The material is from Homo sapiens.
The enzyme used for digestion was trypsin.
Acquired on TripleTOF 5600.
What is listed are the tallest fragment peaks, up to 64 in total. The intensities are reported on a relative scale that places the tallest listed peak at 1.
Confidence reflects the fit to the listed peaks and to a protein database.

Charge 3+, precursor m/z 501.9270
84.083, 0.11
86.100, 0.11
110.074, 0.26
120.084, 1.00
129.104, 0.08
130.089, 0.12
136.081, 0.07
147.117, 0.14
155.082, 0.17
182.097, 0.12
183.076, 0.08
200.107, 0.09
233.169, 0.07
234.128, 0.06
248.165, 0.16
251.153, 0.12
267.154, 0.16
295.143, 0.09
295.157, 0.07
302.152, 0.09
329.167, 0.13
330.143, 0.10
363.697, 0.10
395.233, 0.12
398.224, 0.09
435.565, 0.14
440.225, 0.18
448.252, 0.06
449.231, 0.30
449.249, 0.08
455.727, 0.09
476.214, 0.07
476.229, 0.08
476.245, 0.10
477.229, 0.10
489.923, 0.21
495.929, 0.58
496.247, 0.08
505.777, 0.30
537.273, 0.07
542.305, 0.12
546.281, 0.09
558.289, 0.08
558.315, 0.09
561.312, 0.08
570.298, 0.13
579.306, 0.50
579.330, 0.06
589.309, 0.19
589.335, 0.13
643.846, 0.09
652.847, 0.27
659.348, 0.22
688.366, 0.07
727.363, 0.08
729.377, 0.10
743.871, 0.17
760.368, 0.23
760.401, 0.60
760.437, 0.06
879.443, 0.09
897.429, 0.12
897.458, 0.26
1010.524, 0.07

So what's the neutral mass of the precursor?
Take the m/z, subtract 1.00728, multiply what remains by 3, and you get 1502.759 Da.

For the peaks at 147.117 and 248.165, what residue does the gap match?
It works out to 101.048, which fits threonine (T) (residue mass 101.048).

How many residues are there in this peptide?
Residues: 12.

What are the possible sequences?
QAFFLHTTYFTK [99%]

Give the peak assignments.
y1 147.12, y2 248.17, y3 395.23, y4 558.29, y5 659.35, y6 760.40, y7 897.46, y7++ 449.23, y8 1010.52, y8++ 505.78, y9++ 579.31, y10++ 652.85, y10+++ 435.57, y11++ 688.37, b2 200.11, y1-H2O 129.10, y1-NH3 130.09, y7-H2O 879.44, y7-H2O++ 440.23, y9-H2O++ 570.30, y10-H2O++ 643.85, b2-H2O 182.10, b2-NH3 183.08, b3-H2O 329.17, b3-NH3 330.14, b4-H2O 476.23, b4-NH3 477.23, b5-H2O 589.31, b6-NH3 727.36, b6-H2O++ 363.70, b9-H2O++ 546.28, parent-H2O+++ 495.93, parent-NH3+++ 496.25, internal LH 251.15, internal FLH 398.22, immonium K-NH3 84.08, immonium L/I 86.10, immonium H 110.07, immonium F 120.08